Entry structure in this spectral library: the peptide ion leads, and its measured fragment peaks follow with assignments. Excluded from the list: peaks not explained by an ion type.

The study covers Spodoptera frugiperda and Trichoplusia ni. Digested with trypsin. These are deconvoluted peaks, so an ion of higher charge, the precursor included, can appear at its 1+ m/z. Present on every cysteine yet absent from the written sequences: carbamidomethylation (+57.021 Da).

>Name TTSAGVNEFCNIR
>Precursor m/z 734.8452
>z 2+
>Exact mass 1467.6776
Ion m/z	Height	Annotation
120.081	10	Imm-F
129.102	30	int. GV-CO
131.081	9	int. SA-CO
133.043	4	Imm-C(cam)
141.066	4	int. SA-H2O
157.097	21	int. GV
158.092	5	y1-NH3
159.076	14	int. SA
171.076	10	int. TS-H2O
175.107	26	a2
175.119	33	y1
185.092	32	b2-H2O
189.087	5	int. TS
198.087	6	int. SAG-H2O
200.139	4	int. NI-CO
203.102	27	b2
216.098	24	int. SAG
226.082	6	int. NE-H2O
228.134	8	int. NI
244.093	10	int. NE
272.124	35	b3-H2O
288.203	15	y2
315.166	6	int. SAGV
343.162	8	b4-H2O
385.218	4	y3-NH3
391.161	8	int. NEF
400.182	9	b5-H2O
402.246	8	y3
562.277	21	y4
709.345	50	y5
820.377	6	y6-H2O
838.386	31	y6
935.404	14	y7-NH3
952.429	100	y7
1051.498	20	y8
1091.495	7	y9-NH3
1108.519	73	y9
1179.557	28	y10
1249.563	4	y11-NH3
1266.590	45	y11
END
Match confidence: near certain

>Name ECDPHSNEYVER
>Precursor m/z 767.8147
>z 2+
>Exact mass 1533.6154
Ion m/z	Height	Annotation
110.072	38	Imm-H
112.087	3	Imm-R-NH3
133.043	2	Imm-C(cam)
136.076	6	Imm-Y
157.109	1	y1-H2O
158.092	5	y1-NH3
175.119	55	y1
185.092	2	int. DP-CO
207.124	34	int. PH-CO
213.087	2	int. DP
225.098	7	int. HS
229.118	2	int. VE
235.119	92	int. PH
272.070	21	b2-H2O
276.065	6	int. CD
287.135	6	y2-NH3
290.081	6	b2
304.163	13	y2
322.151	6	int. PHS
331.128	5	int. SNE
350.146	3	int. DPH
386.203	3	y3-NH3
387.097	16	b3-H2O
403.230	9	y3
405.107	5	b3
407.155	1	int. NEY
436.194	2	int. PHSN
468.182	2	int. HSNE
494.187	2	int. SNEY
549.270	1	y4-NH3
565.237	4	int. PHSNE
565.765	58	y9²⁺
611.224	4	a5
621.207	9	b5-H2O
639.218	4	b5
677.326	3	y5-H2O
695.337	9	y5
708.238	3	b6-H2O
726.250	2	b6
728.299	3	int. PHSNEY
792.353	3	y6-NH3
809.378	27	y6
822.283	2	b7-H2O
878.396	14	y7-H2O
896.410	96	y7
951.323	4	b8-H2O
969.332	2	b8
1015.459	34	y8-H2O
1033.470	100	y8
1112.510	42	y9-H2O
1130.522	37	y9
1228.532	2	y10-NH3
1245.551	5	y10
1405.579	4	y11
1534.619	7	prec
END
Match confidence: near certain

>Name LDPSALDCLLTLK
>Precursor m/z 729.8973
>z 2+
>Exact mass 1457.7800
Ion m/z	Height	Annotation
129.102	23	y1-H2O
130.086	22	y1-NH3
131.082	4	int. SA-CO
147.113	48	y1
157.097	60	int. PS-CO
159.076	14	int. SA
167.081	41	int. PS-H2O
185.092	71	int. PS
187.144	7	int. LT-CO
197.129	4	int. LT-H2O
201.123	38	a2
213.087	7	int. DP
215.138	6	int. LT
229.118	29	b2
238.118	55	int. PSA-H2O
242.186	5	y2-H2O
256.129	64	int. PSA
260.197	25	y2
274.123	8	int. CL
276.064	7	int. DC
282.109	14	int. DPS-H2O
300.119	7	int. DPS
300.155	11	int. ALD
361.244	54	y3
369.214	16	int. PSAL
371.156	6	int. DPSA
389.149	22	int. LDC
466.232	8	b5-H2O
474.328	27	y4
484.241	39	b5
502.231	14	int. LDCL
587.411	12	y5
644.269	7	int. PSALDC
747.442	45	y6
844.455	20	y7-H2O
862.469	78	y7
957.549	5	y8-H2O
975.553	65	y8
1046.590	70	y9
1115.617	12	y10-H2O
1133.623	100	y10
1212.667	8	y11-H2O
1230.675	76	y11
END
Match confidence: near certain

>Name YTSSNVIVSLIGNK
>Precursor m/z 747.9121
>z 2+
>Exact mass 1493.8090
Ion m/z	Height	Annotation
129.102	36	y1-H2O
130.086	10	y1-NH3
136.076	100	Imm-Y
147.113	22	y1
171.077	7	int. TS-H2O
171.113	6	int. IG
173.129	6	int. SL-CO
174.087	4	int. SN-CO
185.165	5	int. VI-CO
186.124	7	int. NV-CO
189.087	6	int. TS
201.124	13	int. SL
202.084	18	int. SN
213.160	9	int. VI
214.119	8	int. NV
237.123	67	a2
244.129	6	y2-NH3
247.108	30	b2-H2O
261.157	19	y2
265.117	33	b2
282.181	15	int. IVS-H2O
289.115	15	int. SSN
300.193	10	int. IVS
301.150	18	y3-NH3
318.177	56	y3
334.140	19	b3-H2O
388.183	18	int. SSNV
413.278	10	int. IVSL
414.235	8	y4-NH3
431.262	36	y4
536.198	5	b5-NH3
544.346	15	y5
631.378	49	y6
635.266	4	b6-NH3
730.447	47	y7
843.530	66	y8
942.597	14	y9
1056.649	9	y10
1143.680	8	y11
1230.705	21	y12
END
Match confidence: near certain